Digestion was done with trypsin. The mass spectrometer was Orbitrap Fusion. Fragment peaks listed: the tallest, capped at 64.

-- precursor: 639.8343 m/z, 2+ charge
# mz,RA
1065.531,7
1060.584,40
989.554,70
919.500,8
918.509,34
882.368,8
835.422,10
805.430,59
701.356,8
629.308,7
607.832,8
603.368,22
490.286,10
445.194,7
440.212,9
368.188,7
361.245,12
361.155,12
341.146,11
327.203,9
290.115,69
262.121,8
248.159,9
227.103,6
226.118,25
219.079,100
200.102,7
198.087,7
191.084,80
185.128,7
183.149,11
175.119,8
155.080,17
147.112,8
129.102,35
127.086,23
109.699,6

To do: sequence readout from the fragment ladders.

The neutral mass of the precursor (m/z 639.8343, 2+) is 1277.654 Da.

y ions: C-terminus first, starting mass water plus a proton (19.018):
y1 147.112: +128.094 = K
y2 248.159: +101.047 = T
y3 361.245: +113.086 = L/I
y4 490.286: +129.041 = E
y5 603.368: +113.082 = L/I
y7 805.430: +202.062 = maybe A + M, or C + V, or D + S; order not shown
y8 918.509: +113.079 = L/I
y9 989.554: +71.045 = A
y10 1060.584: +71.030 = A
Delta mass, final y ion to intact peptide (MH+): 218.08 = maybe A + M(+15.99), or M + S; order not shown

b-ion ladder, read starting at the N-terminus, from a single proton (1.007):
b2 219.079: +218.072 = maybe A + M(+15.99), or M + S; order not shown
b3 290.115: +71.036 = A
b4 361.155: +71.040 = A

Combined: [gap 218.072]AAL[gap 202.062]LELTK. These steps give only the mass of each gap. Mass does not tell L from I, so L stands for either.

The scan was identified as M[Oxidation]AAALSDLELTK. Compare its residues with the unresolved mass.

- M[Oxidation]A: calculated 218.073, observed 218.072
- SD: calculated 202.059, observed 202.062
Total: 1277.654 Da calculated, 1277.654 Da from the precursor.

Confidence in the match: confident
Annotation: {"b2": 219.079, "a2": 191.084, "y9": 989.554, "b3": 290.115, "y7": 805.430, "y10": 1060.584, "y1-H2O": 129.102, "y8": 918.509, "b3-CH4SO": 226.118, "y5": 603.368, "b2-CH4SO": 155.080, "y3": 361.245, "b4": 361.155, "y4": 490.286, "int(AAAL)": 327.203, "y2": 248.159, "a3": 262.121, "y1": 147.112, "parent-CH4SO++": 607.832, "int(SDLE)": 445.194, "int(AL)": 185.128}